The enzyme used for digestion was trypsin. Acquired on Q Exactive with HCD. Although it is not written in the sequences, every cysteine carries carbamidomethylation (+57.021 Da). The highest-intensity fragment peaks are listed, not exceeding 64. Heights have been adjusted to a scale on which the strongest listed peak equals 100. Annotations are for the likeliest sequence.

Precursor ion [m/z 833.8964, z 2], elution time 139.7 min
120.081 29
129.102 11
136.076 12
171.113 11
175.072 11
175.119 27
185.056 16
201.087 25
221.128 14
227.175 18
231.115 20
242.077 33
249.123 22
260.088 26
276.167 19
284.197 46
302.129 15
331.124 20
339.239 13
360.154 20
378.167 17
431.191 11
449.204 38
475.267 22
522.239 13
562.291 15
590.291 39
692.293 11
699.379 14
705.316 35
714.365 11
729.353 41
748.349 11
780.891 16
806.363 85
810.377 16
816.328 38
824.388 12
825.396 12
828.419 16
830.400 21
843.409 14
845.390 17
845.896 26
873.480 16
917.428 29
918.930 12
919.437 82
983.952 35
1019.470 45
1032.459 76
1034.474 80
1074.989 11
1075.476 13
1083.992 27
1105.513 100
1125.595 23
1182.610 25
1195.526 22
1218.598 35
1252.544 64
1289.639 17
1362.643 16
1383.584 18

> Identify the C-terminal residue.
Arginine (R)

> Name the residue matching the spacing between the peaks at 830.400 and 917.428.
The spacing of 87.028 matches serine (S), whose residue mass is 87.032.

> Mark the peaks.
175.12 y1 +R
729.35 y6
830.40 y7 +T
917.43 y8 +S
1032.46 y9 +N[+0.9840]
1195.53 y10 +Y
1252.54 y11 +G
1383.58 y12 +M
692.29 y12^2+
171.11 b2 +IG
284.20 b3 +L
136.08 Imm-Y

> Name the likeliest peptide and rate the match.
- IGLMGYN[+0.9840]STPENVDR - near certain

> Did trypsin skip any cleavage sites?
None present.

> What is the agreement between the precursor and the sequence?
The deviation from the calculated m/z of 833.8907 is +6.8 ppm.